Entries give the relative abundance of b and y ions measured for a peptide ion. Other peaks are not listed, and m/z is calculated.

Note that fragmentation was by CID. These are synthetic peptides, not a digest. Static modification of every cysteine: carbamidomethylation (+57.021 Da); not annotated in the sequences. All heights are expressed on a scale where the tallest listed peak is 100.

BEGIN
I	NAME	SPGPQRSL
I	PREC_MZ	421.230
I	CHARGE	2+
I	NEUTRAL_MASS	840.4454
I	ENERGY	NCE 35
mz | Relative intensity | annotation
:-: | :-: | :-:
132.102 | 4 | y1
185.092 | 13 | b2
219.134 | 3 | y2
242.114 | 8 | b3
252.150 | 1 | y4²⁺
300.677 | 13 | y5²⁺
312.167 | 2 | b6²⁺
329.188 | 100 | y6²⁺
339.166 | 1 | b4
355.683 | 7 | b7²⁺
375.235 | 7 | y3
377.714 | 55 | y7²⁺
467.225 | 1 | b5
503.294 | 11 | y4
600.346 | 17 | y5
623.326 | 2 | b6
657.368 | 39 | y6
754.421 | 2 | y7
END

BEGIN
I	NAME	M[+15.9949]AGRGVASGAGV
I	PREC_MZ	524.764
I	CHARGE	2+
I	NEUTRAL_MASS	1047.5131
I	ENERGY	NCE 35
mz | Relative intensity | annotation
:-: | :-: | :-:
175.108 | 13 | y2
219.080 | 2 | b2
246.145 | 6 | y3
303.166 | 11 | y4
373.684 | 3 | b8²⁺
390.198 | 31 | y5
402.195 | 22 | b9²⁺
415.728 | 4 | y10²⁺
432.202 | 4 | b4
437.714 | 86 | b10²⁺
461.235 | 34 | y6
466.224 | 100 | b11²⁺
489.224 | 2 | b5
560.304 | 2 | y7
588.292 | 48 | b6
617.325 | 3 | y8
659.329 | 63 | b7
746.361 | 30 | b8
773.426 | 1 | y9
803.383 | 18 | b9
830.448 | 8 | y10
874.420 | 41 | b10
931.441 | 10 | b11
END

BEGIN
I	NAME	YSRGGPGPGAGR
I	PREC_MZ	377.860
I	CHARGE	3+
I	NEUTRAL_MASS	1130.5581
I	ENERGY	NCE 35
mz | Relative intensity | annotation
:-: | :-: | :-:
229.130 | 100 | y5²⁺
232.140 | 7 | y2
251.103 | 2 | b2
257.640 | 1 | y6²⁺
261.127 | 1 | b5²⁺
303.178 | 11 | y3
306.167 | 11 | y7²⁺
309.653 | 5 | b6²⁺
334.677 | 1 | y8²⁺
338.164 | 23 | b7²⁺
360.199 | 49 | y4
363.188 | 3 | y9²⁺
386.690 | 6 | b8²⁺
407.204 | 3 | b3
415.201 | 7 | b9²⁺
441.239 | 15 | y10²⁺
450.720 | 6 | b10²⁺
457.252 | 41 | y5
464.225 | 1 | b4
484.755 | 28 | y11²⁺
514.273 | 15 | y6
521.247 | 8 | b5
675.321 | 44 | b7
END

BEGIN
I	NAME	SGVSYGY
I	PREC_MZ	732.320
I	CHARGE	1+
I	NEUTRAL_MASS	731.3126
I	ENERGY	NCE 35
mz | Relative intensity | annotation
:-: | :-: | :-:
239.103 | 10 | y2
244.129 | 6 | b3
331.161 | 12 | b4
402.166 | 51 | y3
489.198 | 64 | y4
494.225 | 93 | b5
551.246 | 100 | b6
588.266 | 11 | y5
645.288 | 3 | y6
END

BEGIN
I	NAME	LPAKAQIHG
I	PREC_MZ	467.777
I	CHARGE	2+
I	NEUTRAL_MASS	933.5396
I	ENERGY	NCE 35
mz | Relative intensity | annotation
:-: | :-: | :-:
211.144 | 7 | b2
213.098 | 9 | y2
282.181 | 4 | b3
326.182 | 3 | y3
327.190 | 3 | y6²⁺
362.709 | 9 | y7²⁺
410.276 | 6 | b4
411.235 | 100 | y8²⁺
430.261 | 50 | b8²⁺
454.241 | 2 | y4
481.313 | 1 | b5
525.278 | 14 | y5
609.372 | 3 | b6
653.373 | 7 | y6
722.456 | 9 | b7
724.410 | 16 | y7
821.463 | 5 | y8
END

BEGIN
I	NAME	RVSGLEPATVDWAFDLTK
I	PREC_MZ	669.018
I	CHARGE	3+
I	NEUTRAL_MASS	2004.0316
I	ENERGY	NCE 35
mz | Relative intensity | annotation
:-: | :-: | :-:
248.160 | 9 | y2
256.177 | 2 | b2
257.161 | 1 | b5²⁺
321.682 | 2 | b6²⁺
343.209 | 1 | b3
361.245 | 7 | y3
370.208 | 4 | b7²⁺
400.230 | 3 | b4
405.727 | 5 | b8²⁺
440.732 | 8 | y7²⁺
456.251 | 20 | b9²⁺
476.271 | 43 | y4
498.245 | 12 | y8²⁺
505.785 | 17 | b10²⁺
513.314 | 8 | b5
547.779 | 9 | y9²⁺
563.299 | 25 | b11²⁺
598.303 | 17 | y10²⁺
623.340 | 70 | y5
633.822 | 6 | y11²⁺
642.357 | 100 | b6
656.338 | 61 | b12²⁺
682.348 | 46 | y12²⁺
691.857 | 64 | b13²⁺
694.377 | 51 | y6
739.410 | 1 | b7
765.391 | 51 | b14²⁺
803.412 | 2 | y14²⁺
810.447 | 22 | b8
822.904 | 22 | b15²⁺
831.922 | 2 | y15²⁺
875.438 | 2 | y16²⁺
879.446 | 50 | b16²⁺
880.456 | 58 | y7
911.495 | 12 | b9
924.973 | 2 | y17²⁺
929.970 | 66 | b17²⁺
995.483 | 81 | y8
1010.563 | 6 | b10
1094.552 | 11 | y9
1125.590 | 8 | b11
1195.599 | 8 | y10
1363.689 | 1 | y12
END